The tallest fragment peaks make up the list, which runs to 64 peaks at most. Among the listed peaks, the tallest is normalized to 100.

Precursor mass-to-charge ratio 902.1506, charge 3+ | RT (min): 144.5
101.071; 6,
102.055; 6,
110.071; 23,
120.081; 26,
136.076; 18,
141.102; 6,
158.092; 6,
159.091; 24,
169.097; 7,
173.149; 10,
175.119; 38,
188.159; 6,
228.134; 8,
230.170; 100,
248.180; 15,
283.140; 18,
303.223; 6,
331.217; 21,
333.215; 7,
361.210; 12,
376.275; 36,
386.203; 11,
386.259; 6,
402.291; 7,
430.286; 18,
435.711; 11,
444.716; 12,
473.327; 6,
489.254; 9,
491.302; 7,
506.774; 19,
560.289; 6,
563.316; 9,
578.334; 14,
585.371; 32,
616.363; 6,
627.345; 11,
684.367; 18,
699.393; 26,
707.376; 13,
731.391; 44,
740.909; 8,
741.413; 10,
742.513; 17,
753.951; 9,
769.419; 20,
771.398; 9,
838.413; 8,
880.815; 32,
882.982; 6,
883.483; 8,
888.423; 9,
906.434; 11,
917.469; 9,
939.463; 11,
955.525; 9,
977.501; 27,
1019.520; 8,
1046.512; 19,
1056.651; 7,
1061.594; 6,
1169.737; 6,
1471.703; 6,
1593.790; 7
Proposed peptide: (tmt)-TVWDWELM(ox)NDIK(tmt)PIWQR
Confidence in the match: 99%
Other candidates: none
Modifications: a TMT 6/10/11-plex tag on the N-terminus, oxidation on M8 and a TMT 6/10/11-plex tag on K12
Chemical formula: C120[13C]8H192N28[15N]2O32S
Precursor error: +1.9 ppm
Bond coverage: 11 of 16
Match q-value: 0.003
From protein: Endoplasmin (Hsp90b1, P08113)
Residues: 329-345
Matched peaks:
- Q immonium, 101.071
- E immonium, 102.055
- y1-NH3, 158.092
- W immonium, 159.091
- y1, 175.119
- tag ion, 230.170
- a1, 303.223
- b1, 331.217
- a2, 402.291
- b2, 430.286
- y3, 489.254
- y7++, 585.371
- b3, 616.363
- y5, 699.393
- b4, 731.391
- prec-CH4SO+++, 880.815
- b5, 917.469
- b6, 1046.512
- y6, 1056.651
- y7, 1169.737
- b10-CH4SO, 1471.703

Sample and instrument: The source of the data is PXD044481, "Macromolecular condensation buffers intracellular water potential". The sample derives from Mus musculus. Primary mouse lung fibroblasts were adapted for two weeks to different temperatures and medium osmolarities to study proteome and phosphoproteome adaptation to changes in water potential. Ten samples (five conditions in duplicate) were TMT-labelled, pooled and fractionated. Recorded for this sample: material: primary lung fibroblasts; tmt channels: control, hypoosmotic, hyperosmotic, low temperature, high temperature (duplicates) mixed in one run. Proteolytic enzyme: trypsin. The instrument in this experiment was Q Exactive; ions were fragmented by HCD.